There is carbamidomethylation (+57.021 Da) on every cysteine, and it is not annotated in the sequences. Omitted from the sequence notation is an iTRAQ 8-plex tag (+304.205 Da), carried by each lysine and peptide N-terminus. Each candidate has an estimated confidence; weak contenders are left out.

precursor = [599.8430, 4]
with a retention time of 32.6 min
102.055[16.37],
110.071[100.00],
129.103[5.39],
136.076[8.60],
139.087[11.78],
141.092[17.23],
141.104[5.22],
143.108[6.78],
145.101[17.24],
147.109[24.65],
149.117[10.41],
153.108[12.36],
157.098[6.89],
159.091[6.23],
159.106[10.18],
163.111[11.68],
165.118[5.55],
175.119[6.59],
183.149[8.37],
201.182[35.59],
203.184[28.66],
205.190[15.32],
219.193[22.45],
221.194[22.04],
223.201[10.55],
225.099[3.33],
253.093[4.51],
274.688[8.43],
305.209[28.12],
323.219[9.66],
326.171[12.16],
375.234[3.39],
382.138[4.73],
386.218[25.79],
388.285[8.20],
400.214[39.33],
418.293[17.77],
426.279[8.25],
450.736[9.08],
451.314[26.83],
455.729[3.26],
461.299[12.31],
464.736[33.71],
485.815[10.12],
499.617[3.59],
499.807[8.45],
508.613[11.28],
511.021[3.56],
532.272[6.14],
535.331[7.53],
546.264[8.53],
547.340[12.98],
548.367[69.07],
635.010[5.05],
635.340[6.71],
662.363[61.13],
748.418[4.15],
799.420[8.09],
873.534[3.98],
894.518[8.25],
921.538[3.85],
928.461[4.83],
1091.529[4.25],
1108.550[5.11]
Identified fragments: 451.314 -> y1 +K, 548.367 -> y2 +P, 274.688 -> y2 2+, 873.534 -> y5 +PLD, 418.293 -> b1 +L, 547.340 -> b2 +E, 662.363 -> b3 +D, 799.420 -> b4 +H, 400.214 -> b4 2+, 928.461 -> b5 +E, 464.736 -> b5 2+, 1091.529 -> b6 +Y, 546.264 -> b6 2+, 508.613 -> b7 3+ +K, 455.729 -> b5-H2O 2+, 225.099 -> int(DH-CO), 253.093 -> int(DH), 326.171 -> int(PLD), 102.055 -> immonium E, 110.071 -> immonium H, 136.076 -> immonium Y, 305.209 -> tag ion
Rank 1: LEDHEYKPLDPK (confident)
Theoretical neutral mass: 2395.3515 Da; Cleavages seen: 9 of 11; Neutral mass: 2395.343 Da; Order not fixed by the main ion series: P8-D10

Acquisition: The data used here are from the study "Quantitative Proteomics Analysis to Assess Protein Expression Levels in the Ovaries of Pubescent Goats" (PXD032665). The biological source of the sample is Capra hircus. Experimental condition: strain: Anhui white goat; material: ovary; itraq mix: prepubertal and pubertal ovaries. The protease here was trypsin. Instrument used: Q Exactive HF.